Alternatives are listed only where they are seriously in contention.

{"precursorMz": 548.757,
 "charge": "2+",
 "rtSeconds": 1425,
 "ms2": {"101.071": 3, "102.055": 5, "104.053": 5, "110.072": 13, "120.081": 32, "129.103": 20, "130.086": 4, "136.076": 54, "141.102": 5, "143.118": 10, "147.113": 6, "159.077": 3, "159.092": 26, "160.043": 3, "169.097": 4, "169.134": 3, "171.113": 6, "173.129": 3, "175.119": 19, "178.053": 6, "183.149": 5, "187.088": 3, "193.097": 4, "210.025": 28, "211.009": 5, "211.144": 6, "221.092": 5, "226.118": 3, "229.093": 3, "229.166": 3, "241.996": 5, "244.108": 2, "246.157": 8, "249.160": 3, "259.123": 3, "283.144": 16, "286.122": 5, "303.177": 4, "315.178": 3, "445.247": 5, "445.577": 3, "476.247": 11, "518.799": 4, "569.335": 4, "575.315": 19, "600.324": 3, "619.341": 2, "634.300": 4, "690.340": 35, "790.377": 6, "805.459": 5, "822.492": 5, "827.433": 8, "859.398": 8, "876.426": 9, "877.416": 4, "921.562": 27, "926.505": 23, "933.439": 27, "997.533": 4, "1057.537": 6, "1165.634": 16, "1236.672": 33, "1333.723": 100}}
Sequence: YGWDVTEAR [99%]
Elemental formula: C49H69N13O16 | Intensity explained: 32% | Backbone bonds with an ion: 7 of 8 | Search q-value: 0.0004 | Taxon: Acanthamoeba castellanii
Marked peaks: 175.119 y1+, 246.157 y2+, 476.247 y4+, 575.315 y5+, 690.340 y6+, 876.426 y7+, 933.439 y8+, 221.092 b2+, 859.398 y7-NH3+, 193.097 a2+, 102.055 Imm-E, 136.076 Imm-Y, 159.092 Imm-W
Likely also present: FYPAEDVPRPIPSR, charge 3, m/z 548.62; its peaks: 822.492 y7+, 921.562 y8+, 1165.634 y10+, 1236.672 y11+, 1333.723 y12+

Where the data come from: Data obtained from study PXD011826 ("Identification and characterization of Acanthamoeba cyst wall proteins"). The sample was prepared from Acanthamoeba castellanii str. Neff. Proteomic identification of cyst wall proteins of Acanthamoeba castellanii from purified mature cyst walls. Biological replicates were digested in solution or in gel with trypsin or chymotrypsin and analysed by LC-MS/MS to identify lectin families. Recorded for this sample: strain: Neff; material: purified mature cyst walls. Proteins were digested with trypsin.